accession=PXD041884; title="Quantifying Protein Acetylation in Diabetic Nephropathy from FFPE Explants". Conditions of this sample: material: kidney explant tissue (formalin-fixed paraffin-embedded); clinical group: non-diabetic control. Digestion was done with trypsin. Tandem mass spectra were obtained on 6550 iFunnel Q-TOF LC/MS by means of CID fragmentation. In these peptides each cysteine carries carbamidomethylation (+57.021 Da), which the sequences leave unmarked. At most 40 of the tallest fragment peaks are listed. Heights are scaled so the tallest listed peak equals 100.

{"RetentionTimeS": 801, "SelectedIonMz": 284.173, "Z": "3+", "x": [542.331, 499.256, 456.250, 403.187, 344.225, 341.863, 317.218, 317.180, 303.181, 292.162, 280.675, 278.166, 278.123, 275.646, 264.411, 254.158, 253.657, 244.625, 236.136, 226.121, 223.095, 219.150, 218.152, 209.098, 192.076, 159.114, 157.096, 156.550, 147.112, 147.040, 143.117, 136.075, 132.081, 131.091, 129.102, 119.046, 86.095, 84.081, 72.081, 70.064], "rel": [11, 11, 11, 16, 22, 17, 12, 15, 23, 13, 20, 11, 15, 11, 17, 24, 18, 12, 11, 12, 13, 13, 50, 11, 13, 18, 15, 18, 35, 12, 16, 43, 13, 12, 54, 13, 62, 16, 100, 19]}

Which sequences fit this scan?
YKELVAK (confidence 95%)

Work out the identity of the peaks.
72.081 [Imm-V]; 86.095 [Imm-L/I]; 129.102 [y1-H2O]; 218.152 [y2]; 136.075 [Imm-Y]; 147.112 [y1]; 344.225 [y6^2+]; 159.114 [y3^2+]; 84.081 [Imm-K-NH3]; 317.180 [b5^2+]; 292.162 [b2]; 317.218 [y3]; 278.166 [precursor-H2O^3+]